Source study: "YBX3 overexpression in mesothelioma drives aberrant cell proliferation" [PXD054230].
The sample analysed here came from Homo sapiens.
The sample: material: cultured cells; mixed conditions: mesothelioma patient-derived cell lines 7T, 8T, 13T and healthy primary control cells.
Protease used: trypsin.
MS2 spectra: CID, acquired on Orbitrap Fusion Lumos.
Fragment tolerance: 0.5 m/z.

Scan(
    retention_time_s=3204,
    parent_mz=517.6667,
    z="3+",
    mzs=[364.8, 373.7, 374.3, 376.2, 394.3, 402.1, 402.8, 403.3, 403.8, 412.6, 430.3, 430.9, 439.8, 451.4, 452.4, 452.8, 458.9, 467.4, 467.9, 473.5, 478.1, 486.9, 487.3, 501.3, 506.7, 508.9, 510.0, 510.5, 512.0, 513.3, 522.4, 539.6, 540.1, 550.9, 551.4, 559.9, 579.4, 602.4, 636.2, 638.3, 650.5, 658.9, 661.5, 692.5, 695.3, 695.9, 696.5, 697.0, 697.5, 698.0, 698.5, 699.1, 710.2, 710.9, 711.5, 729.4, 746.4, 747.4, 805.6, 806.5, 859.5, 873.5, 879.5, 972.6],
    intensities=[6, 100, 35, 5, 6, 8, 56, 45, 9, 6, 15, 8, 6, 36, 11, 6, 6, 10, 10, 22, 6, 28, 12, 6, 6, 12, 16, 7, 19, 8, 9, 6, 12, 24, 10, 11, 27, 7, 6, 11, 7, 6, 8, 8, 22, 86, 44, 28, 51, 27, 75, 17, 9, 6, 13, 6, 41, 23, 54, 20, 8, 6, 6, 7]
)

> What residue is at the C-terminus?
It is lysine (K).

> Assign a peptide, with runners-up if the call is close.
(+304.21)-RAVDLIQK(+304.21) (confidence 98%)

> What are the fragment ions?
373.7,b4^2
403.3,y4^2
430.3,b5^2
451.4,y1
452.4,y1+i
486.9,b6^2
510.5,y6^2
512.0,prec-18^3
550.9,b7^2
579.4,y2
692.5,y3
746.4,b4
747.4,b4+i
805.6,y4
806.5,y4+i
859.5,b5
972.6,b6